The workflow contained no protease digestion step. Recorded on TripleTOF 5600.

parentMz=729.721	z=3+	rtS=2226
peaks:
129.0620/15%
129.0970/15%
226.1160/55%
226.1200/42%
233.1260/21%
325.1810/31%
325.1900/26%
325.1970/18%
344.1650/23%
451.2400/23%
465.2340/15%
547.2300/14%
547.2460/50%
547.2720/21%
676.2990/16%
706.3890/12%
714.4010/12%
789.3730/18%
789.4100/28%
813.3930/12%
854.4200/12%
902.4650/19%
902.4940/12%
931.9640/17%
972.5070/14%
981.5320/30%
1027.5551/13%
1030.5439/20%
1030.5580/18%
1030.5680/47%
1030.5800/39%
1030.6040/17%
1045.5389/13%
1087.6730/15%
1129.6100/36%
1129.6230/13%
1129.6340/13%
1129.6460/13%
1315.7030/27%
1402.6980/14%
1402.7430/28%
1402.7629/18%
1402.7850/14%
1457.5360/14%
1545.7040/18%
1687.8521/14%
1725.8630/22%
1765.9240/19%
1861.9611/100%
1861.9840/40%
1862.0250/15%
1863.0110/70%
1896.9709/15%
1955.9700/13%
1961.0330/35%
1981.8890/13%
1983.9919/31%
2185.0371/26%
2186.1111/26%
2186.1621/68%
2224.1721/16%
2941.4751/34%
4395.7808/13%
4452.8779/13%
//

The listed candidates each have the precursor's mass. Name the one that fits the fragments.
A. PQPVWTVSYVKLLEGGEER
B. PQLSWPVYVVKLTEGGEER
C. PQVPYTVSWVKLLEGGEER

C - PQVPYTVSWVKLLEGGEER. Number of matched b and y ions: 10 for A, 5 for B and 14 for C.

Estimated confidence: 99%
Fragment annotation: 547.2460 is y5; 676.2990 is y6 +E; 789.3730 is y7 +L; 902.4650 is y8 +L; 1030.5580 is y9 +K; 1129.6230 is y10 +V; 1315.7030 is y11 +W; 1402.7430 is y12 +S; 1765.9240 is y15 +YTV; 1863.0110 is y16 +P; 981.5320 is y17(2+) +V; 1045.5389 is y18(2+) +Q; 226.1200 is b2 +PQ; 325.1900 is b3 +V; 972.5070 is y17-18(2+)